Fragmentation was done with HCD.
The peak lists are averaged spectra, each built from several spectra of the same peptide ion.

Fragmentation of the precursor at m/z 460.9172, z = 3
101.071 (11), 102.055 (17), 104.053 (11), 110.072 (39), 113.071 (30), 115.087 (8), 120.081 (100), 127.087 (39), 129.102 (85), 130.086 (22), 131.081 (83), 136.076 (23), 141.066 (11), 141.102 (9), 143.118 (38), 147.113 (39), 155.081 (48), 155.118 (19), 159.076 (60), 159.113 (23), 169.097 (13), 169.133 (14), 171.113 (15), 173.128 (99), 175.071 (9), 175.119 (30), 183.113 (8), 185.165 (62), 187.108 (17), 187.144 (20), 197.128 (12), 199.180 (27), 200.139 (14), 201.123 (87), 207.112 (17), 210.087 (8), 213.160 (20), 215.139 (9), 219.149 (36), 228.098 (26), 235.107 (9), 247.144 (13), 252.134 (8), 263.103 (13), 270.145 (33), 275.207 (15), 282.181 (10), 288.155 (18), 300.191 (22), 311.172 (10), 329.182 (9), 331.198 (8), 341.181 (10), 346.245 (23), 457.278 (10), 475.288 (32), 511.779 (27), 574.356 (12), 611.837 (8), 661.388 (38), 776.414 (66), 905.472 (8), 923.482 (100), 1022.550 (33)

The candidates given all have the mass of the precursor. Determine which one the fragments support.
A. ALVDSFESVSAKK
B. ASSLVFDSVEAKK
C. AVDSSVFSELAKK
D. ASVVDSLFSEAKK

Candidate B, ASSLVFDSVEAKK.

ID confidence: firm, 99%
Labelled peaks: {"923.482": "y(8)+", "120.081": "imm F", "173.128": "internal-SL-CO", "201.123": "internal-SL", "129.102": "y(1)-H2O+", "131.081": "a(2)+", "776.414": "y(7)+", "185.165": "internal-LV-CO", "159.076": "b(2)+", "147.113": "y(1)+", "661.388": "y(6)+", "219.149": "internal-VF-CO", "1022.550": "y(9)+", "270.145": "internal-SSL-H2O", "475.288": "y(4)+", "511.779": "y(9)++", "228.098": "b(3)-H2O+", "159.113": "internal-SV-CO", "346.245": "y(3)+", "300.191": "internal-SLV", "130.086": "y(1)-NH3+", "213.160": "internal-LV", "288.155": "internal-SSL", "187.108": "internal-SV", "102.055": "imm E", "275.207": "y(2)+", "200.139": "internal-AK", "263.103": "internal-FD", "247.144": "internal-VF", "169.097": "internal-SV-H2O", "574.356": "y(5)+", "141.066": "b(2)-H2O+", "282.181": "internal-SLV-H2O", "311.172": "internal-EAK-H2O", "457.278": "y(4)-H2O+", "341.181": "b(4)-H2O+", "175.071": "internal-SS", "329.182": "internal-EAK", "235.107": "internal-FD-CO", "611.837": "y(11)++", "183.113": "internal-SL-H2O", "331.198": "y(6)++", "905.472": "y(8)-H2O+"}